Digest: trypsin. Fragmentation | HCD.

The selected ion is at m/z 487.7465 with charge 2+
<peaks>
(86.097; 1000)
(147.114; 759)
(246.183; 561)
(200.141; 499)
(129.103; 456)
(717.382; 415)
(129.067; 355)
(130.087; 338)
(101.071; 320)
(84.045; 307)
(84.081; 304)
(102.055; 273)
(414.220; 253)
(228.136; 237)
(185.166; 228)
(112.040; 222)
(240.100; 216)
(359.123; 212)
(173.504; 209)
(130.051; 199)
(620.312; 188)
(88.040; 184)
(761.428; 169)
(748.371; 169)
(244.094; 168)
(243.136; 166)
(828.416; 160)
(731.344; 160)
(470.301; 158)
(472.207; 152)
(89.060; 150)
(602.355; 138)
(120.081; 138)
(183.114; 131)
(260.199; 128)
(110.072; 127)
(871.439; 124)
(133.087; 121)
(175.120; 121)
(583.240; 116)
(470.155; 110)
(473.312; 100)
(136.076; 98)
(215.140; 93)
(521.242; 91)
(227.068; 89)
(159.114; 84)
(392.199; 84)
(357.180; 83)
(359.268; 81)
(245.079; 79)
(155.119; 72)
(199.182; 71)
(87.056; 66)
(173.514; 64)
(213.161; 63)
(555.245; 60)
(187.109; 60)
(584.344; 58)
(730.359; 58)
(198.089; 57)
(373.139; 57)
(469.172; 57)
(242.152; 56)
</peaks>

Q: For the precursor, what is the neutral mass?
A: It is 973.478 Da, since (m/z − 1.00728) × 2 gives that value.

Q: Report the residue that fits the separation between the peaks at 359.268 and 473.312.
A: Delta = 114.044; match: asparagine (N) (residue mass 114.043).

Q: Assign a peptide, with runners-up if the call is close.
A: (+42.01)-SQDENIVK [99%]

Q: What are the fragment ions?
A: y1 147.11, y2 246.18, y3 359.27, y4 473.31, y5 602.36, y6 717.38, b1 130.05, b3 373.14, y1-H2O 129.10, y1-NH3 130.09, y5-H2O 584.34, y7-NH3 828.42, y7-H2O++ 414.22, b2-H2O 240.10, a1 102.06, int(ENI) 357.18, int(DEN) 359.12, int(DENI) 472.21, imm. E-H2O 84.05, imm. K-NH3 84.08, imm. L/I 86.10, imm. N 87.06, imm. D 88.04, imm. Q 101.07
Probable co-eluting peptide: NLQVENMK/2 at m/z 488.25, with b2 228.14, y3 392.20, y4 521.24, y5 620.31, y6 748.37